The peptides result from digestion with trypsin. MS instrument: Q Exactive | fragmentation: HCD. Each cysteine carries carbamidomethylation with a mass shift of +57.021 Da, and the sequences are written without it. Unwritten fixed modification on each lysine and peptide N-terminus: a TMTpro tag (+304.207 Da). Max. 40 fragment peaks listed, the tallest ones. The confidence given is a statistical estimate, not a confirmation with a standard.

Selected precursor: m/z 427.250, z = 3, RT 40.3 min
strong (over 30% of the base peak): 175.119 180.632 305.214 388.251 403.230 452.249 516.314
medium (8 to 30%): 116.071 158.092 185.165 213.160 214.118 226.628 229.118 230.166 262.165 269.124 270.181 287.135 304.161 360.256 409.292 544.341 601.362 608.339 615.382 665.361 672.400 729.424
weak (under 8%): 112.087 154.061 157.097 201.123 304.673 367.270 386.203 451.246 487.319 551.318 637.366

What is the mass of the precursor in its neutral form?
1278.728 Da. Working: subtract the proton mass 1.00728 from the m/z, then multiply by 3.

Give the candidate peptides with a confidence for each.
M[Oxidation]VGGVLVER 0.99

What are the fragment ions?
112.087,immonium R-17
157.097,int. VG
158.092,y1-17
175.119,y1
185.165,int. VL-28
201.123,int. VE-28
213.160,int. VL
214.118,int. VGG
229.118,int. VE
270.181,int. GVL
287.135,y2-17
304.161,y2
305.214,cleaved tag
386.203,y3-17
403.230,y3
452.249,b1
487.319,b2-64
516.314,y4
544.341,b3-64
551.318,b2
601.362,b4-64
608.339,b3
615.382,y5
637.366,a4
665.361,b4
672.400,y6
729.424,y7

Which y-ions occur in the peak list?
y1, y2, y3, y4, y5, y6 and y7.

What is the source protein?
Prefoldin subunit 2 (PFDN2, Q9UHV9), residues 73 to 81.

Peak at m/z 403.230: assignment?
The signal at m/z 403.230 corresponds to y3, namely the last 3 residues (VER), charge 1+.